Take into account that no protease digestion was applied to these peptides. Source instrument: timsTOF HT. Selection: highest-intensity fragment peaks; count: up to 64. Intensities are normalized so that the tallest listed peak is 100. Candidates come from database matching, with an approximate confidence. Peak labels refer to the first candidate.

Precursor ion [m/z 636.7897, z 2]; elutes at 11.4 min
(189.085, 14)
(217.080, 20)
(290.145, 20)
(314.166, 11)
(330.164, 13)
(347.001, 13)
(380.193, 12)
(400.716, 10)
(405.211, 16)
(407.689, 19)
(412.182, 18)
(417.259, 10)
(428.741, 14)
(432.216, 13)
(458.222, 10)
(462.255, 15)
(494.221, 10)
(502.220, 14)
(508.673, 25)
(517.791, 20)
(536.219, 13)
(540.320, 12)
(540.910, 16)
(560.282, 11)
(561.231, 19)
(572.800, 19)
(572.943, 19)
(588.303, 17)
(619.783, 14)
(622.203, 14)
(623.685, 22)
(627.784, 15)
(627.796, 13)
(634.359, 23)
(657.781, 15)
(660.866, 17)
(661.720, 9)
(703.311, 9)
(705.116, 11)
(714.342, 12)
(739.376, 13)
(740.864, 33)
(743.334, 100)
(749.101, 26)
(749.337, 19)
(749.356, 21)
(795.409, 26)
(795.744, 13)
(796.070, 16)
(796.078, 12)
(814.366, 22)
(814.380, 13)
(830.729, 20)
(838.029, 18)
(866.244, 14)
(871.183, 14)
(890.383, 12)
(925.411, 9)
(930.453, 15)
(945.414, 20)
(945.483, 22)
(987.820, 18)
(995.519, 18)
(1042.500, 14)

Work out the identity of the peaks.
{"189.085": "a2", "217.080": "b2", "290.145": "y2", "330.164": "b3", "407.689": "y8^2+", "502.220": "y4", "627.784": "prec-18^2+", "743.334": "y7", "814.366": "y8", "925.411": "y9-18"}

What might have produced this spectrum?
SELEAPGSPDDR, 99%

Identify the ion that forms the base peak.
That's y7 at m/z 743.334, in other words the last 7 residues (PGSPDDR), charge 1+.